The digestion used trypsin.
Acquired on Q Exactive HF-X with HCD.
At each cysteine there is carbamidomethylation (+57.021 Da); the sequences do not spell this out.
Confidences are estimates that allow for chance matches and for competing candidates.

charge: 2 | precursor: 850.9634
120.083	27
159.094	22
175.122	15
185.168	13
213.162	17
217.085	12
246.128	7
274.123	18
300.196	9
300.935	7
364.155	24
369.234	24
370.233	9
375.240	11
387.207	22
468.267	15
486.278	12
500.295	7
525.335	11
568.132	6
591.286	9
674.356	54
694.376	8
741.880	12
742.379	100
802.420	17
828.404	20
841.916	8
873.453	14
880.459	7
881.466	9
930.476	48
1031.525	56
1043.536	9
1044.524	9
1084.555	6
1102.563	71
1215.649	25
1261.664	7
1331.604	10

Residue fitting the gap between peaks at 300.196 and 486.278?
The interval measures 186.082 and matches tryptophan (W), residue mass 186.079.

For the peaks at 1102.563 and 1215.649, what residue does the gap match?
It works out to 113.086, which fits leucine or isoleucine (L/I) (residue mass 113.084).

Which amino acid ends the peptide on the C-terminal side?
Arginine, R.

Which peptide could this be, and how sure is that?
- VLSWLATGAQPSDTVR (prob. 99%)

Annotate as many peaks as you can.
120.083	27 unknown
159.094	22 immonium W
175.122	15 y(1)
185.168	13 a(2)
213.162	17 b(2)
217.085	12 int(DT)
246.128	7 int(SW-CO)
274.123	18 int(SW)
300.196	9 b(3)
300.935	7 unknown
364.155	24 unknown
369.234	24 unknown
370.233	9 unknown
375.240	11 y(3)
387.207	22 int(LSW)
468.267	15 b(4)-H2O
486.278	12 b(4)
500.295	7 int(LSWL)
525.335	11 unknown
568.132	6 unknown
591.286	9 unknown
674.356	54 y(6)
694.376	8 unknown
741.880	12 unknown
742.379	100 unknown
802.420	17 y(7)
828.404	20 unknown
841.916	8 unknown
873.453	14 y(8)
880.459	7 unknown
881.466	9 unknown
930.476	48 y(9)
1031.525	56 y(10)
1043.536	9 unknown
1044.524	9 unknown
1084.555	6 y(11)-H2O
1102.563	71 y(11)
1215.649	25 y(12)
1261.664	7 unknown
1331.604	10 unknown

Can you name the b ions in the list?
b2, b3 and b4.

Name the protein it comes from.
Small ribosomal subunit protein bS16 (rpsP, A0A2R8A0L3, Carnobacterium divergens), residues 56 to 71.